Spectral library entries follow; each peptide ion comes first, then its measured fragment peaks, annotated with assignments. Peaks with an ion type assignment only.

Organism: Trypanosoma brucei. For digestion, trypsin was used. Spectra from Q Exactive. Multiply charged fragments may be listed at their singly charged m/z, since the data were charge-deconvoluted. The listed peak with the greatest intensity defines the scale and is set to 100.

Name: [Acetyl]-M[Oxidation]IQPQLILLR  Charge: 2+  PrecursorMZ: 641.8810
852.567	100 [y7]
190.053	55 [b1]
175.119	12 [y1]
1093.710	11 [y9]
242.150	11 [int. IQ]
980.634	6 [y8]
426.787	6 [y7++]
401.289	3 [y3]
226.119	3 [int. QP]
303.137	3 [b2]
339.203	2 [int. IQP]
Assignment confidence: 99%

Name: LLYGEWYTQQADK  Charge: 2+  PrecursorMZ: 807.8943
129.103	100 [y1-H2O]
136.076	88 [immonium Y]
159.092	88 [immonium W]
199.181	62 [a2]
853.403	55 [y7]
102.056	48 [immonium E]
690.345	48 [y6]
227.176	44 [b2]
1039.481	41 [y8]
101.072	36 [immonium Q]
1225.561	34 [y10]
147.114	23 [y1]
1388.623	19 [y11]
350.136	18 [int. YGE]
130.087	17 [y1-NH3]
315.170	11 [y3-H2O]
461.238	9 [y4]
1168.516	9 [y9]
Assignment confidence: 99%

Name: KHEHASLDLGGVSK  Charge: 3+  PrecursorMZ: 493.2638
129.103	100 [y1-H2O]
675.364	81 [y7]
447.257	65 [y5]
234.145	51 [y2]
560.343	46 [y6]
918.445	45 [b8]
603.302	33 [b5]
110.072	32 [immonium H]
690.332	31 [b6]
147.113	28 [y1]
267.109	26 [int. HE]
875.483	25 [y9]
575.305	23 [a5]
130.087	21 [y1-NH3]
788.453	19 [y8]
532.264	19 [b4]
201.124	19 [int. SL]
901.418	19 [b8-NH3]
1145.571	16 [b11]
216.135	15 [y2-H2O]
173.129	14 [int. SL-CO]
343.162	14 [int. DLGG]
673.310	13 [b6-NH3]
249.098	12 [int. HE-H2O]
336.663	11 [b6-H2O++]
785.408	10 [b7-H2O]
1117.582	9 [a11]
775.422	9 [a7]
946.521	9 [y10]
390.234	9 [y4]
803.419	9 [b7]
258.121	9 [b4-NH3++]
475.204	8 [int. HEHA]
301.148	7 [int. GGVS]
666.341	7 [b13++]
239.115	6 [int. HE-CO]
293.643	6 [b5-NH3++]
333.215	6 [y3]
1083.580	6 [y11]
Assignment confidence: 99%

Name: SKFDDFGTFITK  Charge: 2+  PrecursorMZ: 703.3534
129.103	100 [y1-H2O]
1190.575	33 [y10]
1405.695	28 [p]
216.134	23 [b2]
120.081	21 [immonium F]
147.113	19 [y1]
248.161	18 [y2]
1043.500	17 [y9]
813.448	10 [y7]
130.086	9 [y1-NH3]
363.202	7 [b3]
198.124	6 [b2-H2O]
345.192	6 [b3-H2O]
666.381	6 [y6]
928.474	4 [y8]
199.108	4 [b2-NH3]
230.150	4 [y2-H2O]
508.314	3 [y4]
1045.460	2 [b9]
478.226	2 [b4]
880.373	2 [b8-H2O]
Assignment confidence: 99%

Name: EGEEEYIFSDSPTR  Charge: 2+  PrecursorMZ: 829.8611
809.379	100 [y7]
922.463	59 [y8]
1085.528	47 [y9]
460.252	43 [y4]
662.309	33 [y6]
175.119	23 [y1]
259.093	21 [int. EE]
241.082	20 [int. EE-H2O]
1214.570	20 [y10]
298.103	19 [b3-H2O]
556.191	17 [b5-H2O]
102.056	14 [a1]
427.146	12 [b4-H2O]
120.081	12 [immonium F]
136.076	11 [immonium Y]
316.114	11 [b3]
187.072	9 [b2]
169.061	8 [b2-H2O]
575.277	8 [y5]
373.219	7 [y3]
719.249	7 [b6-H2O]
422.158	7 [int. EEY]
Assignment confidence: 99%